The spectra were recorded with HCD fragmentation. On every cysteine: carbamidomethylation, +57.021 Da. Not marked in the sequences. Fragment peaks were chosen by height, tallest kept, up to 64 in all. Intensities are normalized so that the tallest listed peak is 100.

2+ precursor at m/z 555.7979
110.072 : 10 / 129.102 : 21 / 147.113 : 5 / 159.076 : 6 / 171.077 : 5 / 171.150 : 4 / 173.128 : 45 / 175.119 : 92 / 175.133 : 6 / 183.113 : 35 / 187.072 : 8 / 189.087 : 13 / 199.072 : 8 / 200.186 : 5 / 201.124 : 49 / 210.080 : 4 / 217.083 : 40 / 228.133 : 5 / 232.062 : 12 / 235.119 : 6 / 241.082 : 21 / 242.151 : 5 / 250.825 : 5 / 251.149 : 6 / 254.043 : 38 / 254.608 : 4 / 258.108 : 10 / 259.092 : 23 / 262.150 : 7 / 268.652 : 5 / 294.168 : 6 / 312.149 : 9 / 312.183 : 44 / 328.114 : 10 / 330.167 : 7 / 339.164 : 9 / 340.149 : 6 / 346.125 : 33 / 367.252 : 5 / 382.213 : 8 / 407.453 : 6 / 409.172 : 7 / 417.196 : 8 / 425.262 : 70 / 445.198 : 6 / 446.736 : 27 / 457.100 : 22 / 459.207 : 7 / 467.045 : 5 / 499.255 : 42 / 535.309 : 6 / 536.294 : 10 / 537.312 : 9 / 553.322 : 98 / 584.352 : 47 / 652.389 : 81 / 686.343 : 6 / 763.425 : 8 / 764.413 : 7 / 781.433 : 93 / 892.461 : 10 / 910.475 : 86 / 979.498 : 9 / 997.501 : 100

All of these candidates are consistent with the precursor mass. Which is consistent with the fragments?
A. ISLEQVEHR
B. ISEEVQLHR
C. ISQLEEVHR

ISEEVQLHR, labeled B. Counting the matched b and y ions gives 6 for A, 13 for B and 6 for C.

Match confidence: secure, 99%
Matched peaks: y8 997.501; y4 553.322; y6 781.433; y1 175.119; y7 910.475; y5 652.389; y3 425.262; b2 201.124; a2 173.128; y2 312.183; y8 2+ 499.255; int. SE 217.083; b2-H2O 183.113; int. SEE 346.125; y7-H2O 2+ 446.736; int. EE 259.092; int. EE-H2O 241.082; int. SE-CO 189.087; y4-NH3 536.294; immonium H 110.072; y7-H2O 892.461; int. SEE-H2O 328.114; y8-H2O 979.498; int. SE-H2O 199.072; y6-H2O 2+ 382.213; y6-H2O 763.425; b4 459.207; y6-NH3 764.413; b3 330.167; y2-H2O 294.168; b6 686.343; y4-H2O 535.309; int. LH 251.149; int. QL 242.151; y4-NH3 2+ 268.652; int. VQ 228.133